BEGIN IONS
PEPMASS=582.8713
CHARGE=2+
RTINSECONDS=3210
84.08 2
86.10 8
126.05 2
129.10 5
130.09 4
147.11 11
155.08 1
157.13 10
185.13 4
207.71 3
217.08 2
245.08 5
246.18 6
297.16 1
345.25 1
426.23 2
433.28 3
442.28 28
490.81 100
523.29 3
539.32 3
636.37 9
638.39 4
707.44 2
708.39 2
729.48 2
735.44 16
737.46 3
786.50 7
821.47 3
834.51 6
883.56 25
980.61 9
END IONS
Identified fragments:
* 84.08 = immonium K-17
* 86.10 = immonium L/I
* 129.10 = y1-18
* 130.09 = y1-17
* 147.11 = y1
* 155.08 = internal PG
* 157.13 = a2
* 185.13 = b2
* 246.18 = y2
* 345.25 = y3
* 426.23 = internal PGSAL
* 433.28 = y9-18^2
* 442.28 = y9^2
* 490.81 = y10^2
* 523.29 = b6
* 539.32 = internal PGSALL
* 729.48 = y7
* 786.50 = y8
* 883.56 = y9
* 980.61 = y10
Putative IDs: {"ALPPGSALLVVK": "99%"}
Formula: C55H97N13O14
Theoretical neutral mass: 1163.7278 Da
Intensity explained: 80%
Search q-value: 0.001
Source protein: FHA domain-containing protein (RAM_25405, A0A9R0UA78)
Species: Amycolatopsis mediterranei
Precursor neutral mass: 1163.728 Da
Specificity: one end was not made by the enzyme
Order taken from the database: A1-L2, A7-L9

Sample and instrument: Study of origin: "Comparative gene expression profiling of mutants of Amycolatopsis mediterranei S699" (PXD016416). Organism(s): Amycolatopsis mediterranei S699. Experimental condition: material: cells. The digestion used trypsin. Tandem mass spectra were obtained on Q Exactive.